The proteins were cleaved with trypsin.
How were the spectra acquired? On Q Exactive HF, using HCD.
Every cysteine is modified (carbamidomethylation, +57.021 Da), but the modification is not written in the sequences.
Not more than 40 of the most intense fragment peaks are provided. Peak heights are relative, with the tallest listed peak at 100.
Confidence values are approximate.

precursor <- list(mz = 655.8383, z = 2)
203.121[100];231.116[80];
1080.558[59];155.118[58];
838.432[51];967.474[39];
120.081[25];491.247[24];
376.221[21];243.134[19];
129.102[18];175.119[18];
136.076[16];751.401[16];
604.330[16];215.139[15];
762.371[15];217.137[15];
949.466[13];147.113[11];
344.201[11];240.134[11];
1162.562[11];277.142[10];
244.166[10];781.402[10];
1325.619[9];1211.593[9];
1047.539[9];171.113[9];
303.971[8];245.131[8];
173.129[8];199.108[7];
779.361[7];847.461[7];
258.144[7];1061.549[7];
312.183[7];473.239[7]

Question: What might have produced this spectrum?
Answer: VMLESFIDTQK
Confidence: 0.99

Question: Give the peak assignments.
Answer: 203.121 = a(2), 231.116 = b(2), 1080.558 = y(9), 838.432 = y(7), 967.474 = y(8), 120.081 = immonium F, 491.247 = y(4), 376.221 = y(3), 243.134 = LE internal, 129.102 = y(1)-H2O, 751.401 = y(6), 604.330 = y(5), 215.139 = LE-CO internal, 217.137 = ML-CO internal, 949.466 = y(8)-H2O, 147.113 = y(1), 344.201 = b(3), 1211.593 = y(10), 245.131 = ML internal, 258.144 = y(2)-NH3, 473.239 = b(4)